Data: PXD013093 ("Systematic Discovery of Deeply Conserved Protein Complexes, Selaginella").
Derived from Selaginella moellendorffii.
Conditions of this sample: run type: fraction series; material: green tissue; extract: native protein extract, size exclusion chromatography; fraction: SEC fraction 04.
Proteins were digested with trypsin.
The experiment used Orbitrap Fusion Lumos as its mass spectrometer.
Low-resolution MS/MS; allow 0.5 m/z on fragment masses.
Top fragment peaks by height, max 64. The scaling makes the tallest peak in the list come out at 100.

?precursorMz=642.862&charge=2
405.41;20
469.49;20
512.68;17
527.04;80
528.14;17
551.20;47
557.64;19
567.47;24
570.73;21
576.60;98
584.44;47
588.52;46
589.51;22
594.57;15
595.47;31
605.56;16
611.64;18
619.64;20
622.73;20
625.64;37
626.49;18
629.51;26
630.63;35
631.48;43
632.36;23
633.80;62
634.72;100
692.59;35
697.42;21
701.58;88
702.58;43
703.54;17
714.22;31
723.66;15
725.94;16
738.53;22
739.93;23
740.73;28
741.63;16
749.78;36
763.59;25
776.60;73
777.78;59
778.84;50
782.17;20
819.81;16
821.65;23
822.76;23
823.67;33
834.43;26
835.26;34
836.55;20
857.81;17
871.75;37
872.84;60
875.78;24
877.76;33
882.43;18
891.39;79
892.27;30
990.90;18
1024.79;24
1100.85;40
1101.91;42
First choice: AINDGIINLVDK (confidence 0.90)
PTMs: none; Formula: C56H97N15O19; Theoretical neutral mass: 1283.7085 Da; Share of listed intensity explained: 22%; Measured neutral mass: 1283.709 Da; Order not fixed by the main ion series: A1-I2, N3-D4, G5-I6, N8-K12
Explained peaks:
405.41;20 [?]
469.49;20 [?]
512.68;17 [?]
527.04;80 [?]
528.14;17 [?]
551.20;47 [y10^2]
557.64;19 [?]
567.47;24 [b6-NH3]
570.73;21 [?]
576.60;98 [?]
584.44;47 [b6]
588.52;46 [y5]
589.51;22 [y5 M+1]
594.57;15 [?]
595.47;31 [?]
605.56;16 [?]
611.64;18 [?]
619.64;20 [?]
622.73;20 [?]
625.64;37 [?]
626.49;18 [?]
629.51;26 [?]
630.63;35 [?]
631.48;43 [?]
632.36;23 [?]
633.80;62 [parent-H2O^2]
634.72;100 [?]
692.59;35 [?]
697.42;21 [b7]
701.58;88 [y6]
702.58;43 [y6 M+1]
703.54;17 [?]
714.22;31 [?]
723.66;15 [?]
725.94;16 [?]
738.53;22 [?]
739.93;23 [?]
740.73;28 [?]
741.63;16 [?]
749.78;36 [?]
763.59;25 [?]
776.60;73 [?]
777.78;59 [?]
778.84;50 [?]
782.17;20 [?]
819.81;16 [?]
821.65;23 [?]
822.76;23 [?]
823.67;33 [?]
834.43;26 [?]
835.26;34 [?]
836.55;20 [?]
857.81;17 [?]
871.75;37 [y8]
872.84;60 [?]
875.78;24 [?]
877.76;33 [?]
882.43;18 [?]
891.39;79 [?]
892.27;30 [?]
990.90;18 [?]
1024.79;24 [?]
1100.85;40 [y10]
1101.91;42 [?]